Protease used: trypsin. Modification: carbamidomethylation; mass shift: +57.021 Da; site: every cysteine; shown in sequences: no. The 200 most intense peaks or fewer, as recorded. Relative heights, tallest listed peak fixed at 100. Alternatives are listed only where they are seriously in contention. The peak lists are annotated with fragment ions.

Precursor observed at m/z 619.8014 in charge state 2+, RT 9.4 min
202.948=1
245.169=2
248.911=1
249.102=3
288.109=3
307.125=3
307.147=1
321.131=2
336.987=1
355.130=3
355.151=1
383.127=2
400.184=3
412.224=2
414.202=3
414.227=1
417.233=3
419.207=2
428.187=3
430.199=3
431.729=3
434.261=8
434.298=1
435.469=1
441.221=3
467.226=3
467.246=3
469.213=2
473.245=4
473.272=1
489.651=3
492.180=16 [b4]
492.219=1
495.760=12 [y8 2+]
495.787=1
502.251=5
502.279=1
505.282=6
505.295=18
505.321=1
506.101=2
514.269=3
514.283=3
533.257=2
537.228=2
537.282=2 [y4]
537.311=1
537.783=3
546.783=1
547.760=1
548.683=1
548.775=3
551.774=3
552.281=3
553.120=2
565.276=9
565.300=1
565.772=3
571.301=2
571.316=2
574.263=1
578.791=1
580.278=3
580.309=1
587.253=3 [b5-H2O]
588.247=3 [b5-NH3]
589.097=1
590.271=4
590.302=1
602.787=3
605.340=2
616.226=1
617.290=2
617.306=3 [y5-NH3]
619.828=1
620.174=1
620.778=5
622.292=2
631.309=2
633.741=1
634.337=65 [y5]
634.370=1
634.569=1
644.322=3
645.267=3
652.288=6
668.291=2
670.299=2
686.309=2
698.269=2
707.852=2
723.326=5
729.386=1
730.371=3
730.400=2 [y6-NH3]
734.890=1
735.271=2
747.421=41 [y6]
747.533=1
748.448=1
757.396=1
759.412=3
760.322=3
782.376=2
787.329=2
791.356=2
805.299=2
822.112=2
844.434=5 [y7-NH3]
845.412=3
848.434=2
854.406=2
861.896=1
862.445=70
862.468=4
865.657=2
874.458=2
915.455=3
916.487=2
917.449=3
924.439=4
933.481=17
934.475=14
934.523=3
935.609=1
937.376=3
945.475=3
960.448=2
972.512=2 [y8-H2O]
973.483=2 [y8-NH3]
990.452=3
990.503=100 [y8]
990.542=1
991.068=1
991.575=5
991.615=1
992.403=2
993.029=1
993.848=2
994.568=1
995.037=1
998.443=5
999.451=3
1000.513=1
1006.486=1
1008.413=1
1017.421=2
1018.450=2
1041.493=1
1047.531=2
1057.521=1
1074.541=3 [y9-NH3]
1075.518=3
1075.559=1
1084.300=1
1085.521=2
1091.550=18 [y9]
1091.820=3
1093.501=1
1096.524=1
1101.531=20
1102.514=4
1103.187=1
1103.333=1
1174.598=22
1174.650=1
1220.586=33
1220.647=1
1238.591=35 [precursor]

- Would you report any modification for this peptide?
  Yes: oxidation on M1.

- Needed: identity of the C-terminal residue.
  Arginine (R).

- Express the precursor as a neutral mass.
  Applying (m/z − 1.00728) × 2 yields 1237.588 Da.

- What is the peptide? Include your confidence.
  - M(ox)TENLPFSQR - 99%

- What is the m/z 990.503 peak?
  The annotation at m/z 990.503 is y8, which stands for the last 8 residues (ENLPFSQR), charge 1+.

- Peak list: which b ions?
  b4.

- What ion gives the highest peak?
  The annotation at m/z 990.503 is y8, which stands for the last 8 residues (ENLPFSQR), charge 1+.